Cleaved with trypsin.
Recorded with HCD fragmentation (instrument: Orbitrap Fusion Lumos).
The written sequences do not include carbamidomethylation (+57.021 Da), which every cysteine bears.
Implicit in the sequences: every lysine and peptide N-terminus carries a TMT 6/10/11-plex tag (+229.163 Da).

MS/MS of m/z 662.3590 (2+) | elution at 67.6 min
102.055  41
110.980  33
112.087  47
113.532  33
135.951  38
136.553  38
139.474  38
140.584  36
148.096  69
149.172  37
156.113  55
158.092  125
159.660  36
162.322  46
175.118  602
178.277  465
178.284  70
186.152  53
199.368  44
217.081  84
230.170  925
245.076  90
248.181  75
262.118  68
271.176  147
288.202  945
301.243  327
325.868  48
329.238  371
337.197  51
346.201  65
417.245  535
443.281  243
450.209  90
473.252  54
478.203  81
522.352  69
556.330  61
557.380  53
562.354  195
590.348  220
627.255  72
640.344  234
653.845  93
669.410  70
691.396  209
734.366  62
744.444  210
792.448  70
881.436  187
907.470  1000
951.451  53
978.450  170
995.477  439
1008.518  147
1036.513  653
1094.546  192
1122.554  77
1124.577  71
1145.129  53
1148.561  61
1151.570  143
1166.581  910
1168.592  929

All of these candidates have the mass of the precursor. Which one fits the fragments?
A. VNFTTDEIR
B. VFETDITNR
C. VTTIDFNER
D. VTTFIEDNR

A (VNFTTDEIR). b and y ions matched to peaks: 13 for A, 3 for B, 3 for C and 3 for D.

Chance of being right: 99%
Interpreted peaks:
* 102.055 = imm(E)
* 112.087 = imm(R-NH3)
* 158.092 = y1-NH3
* 175.118 = y1
* 217.081 = internal TD
* 230.170 = tag ion
* 245.076 = internal DE
* 262.118 = internal NF
* 271.176 = y2-NH3
* 288.202 = y2
* 301.243 = a1
* 329.238 = b1
* 417.245 = y3
* 443.281 = b2
* 562.354 = a3
* 590.348 = b3
* 653.845 = parent-NH3++
* 691.396 = b4
* 734.366 = y6
* 792.448 = b5
* 881.436 = y7
* 907.470 = b6
* 978.450 = y8-NH3
* 995.477 = y8
* 1008.518 = a7
* 1036.513 = b7